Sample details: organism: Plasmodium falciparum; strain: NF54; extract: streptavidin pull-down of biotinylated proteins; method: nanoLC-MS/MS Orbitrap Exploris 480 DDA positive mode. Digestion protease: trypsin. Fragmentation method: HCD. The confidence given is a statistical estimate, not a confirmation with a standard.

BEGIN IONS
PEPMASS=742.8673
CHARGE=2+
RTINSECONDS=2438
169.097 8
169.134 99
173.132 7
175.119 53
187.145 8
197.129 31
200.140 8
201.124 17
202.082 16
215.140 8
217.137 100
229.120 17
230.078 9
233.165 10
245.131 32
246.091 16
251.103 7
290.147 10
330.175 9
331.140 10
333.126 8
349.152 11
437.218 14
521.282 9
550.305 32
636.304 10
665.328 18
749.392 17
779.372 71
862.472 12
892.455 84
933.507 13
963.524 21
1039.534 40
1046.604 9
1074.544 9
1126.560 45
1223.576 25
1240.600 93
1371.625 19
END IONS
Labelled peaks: 175.119: y1 | 290.147: y2 | 437.218: y3 | 550.305: y4 | 665.328: y5 | 779.372: y6 | 892.455: y7 | 1039.534: y8 | 1126.560: y9 | 1240.600: y10 | 1371.625: y11 | 245.131: b2 | 1223.576: y10-17 | 217.137: a2 | 201.124: internal DI-28 | 202.082: internal NS | 229.120: internal DI | 230.078: internal ND | 246.091: internal MN | 331.140: internal NSF-18 | 333.126: internal MNS | 349.152: internal NSF
Possible sequences: {"IMNSFINDIFDR": "high"}
Modifications: none
Calculated monoisotopic mass: 1483.7129 Da
Matched intensity: 72%
Bond coverage: 11 of 11
Observed mass: 1483.720 Da
Residues the ladder does not order: none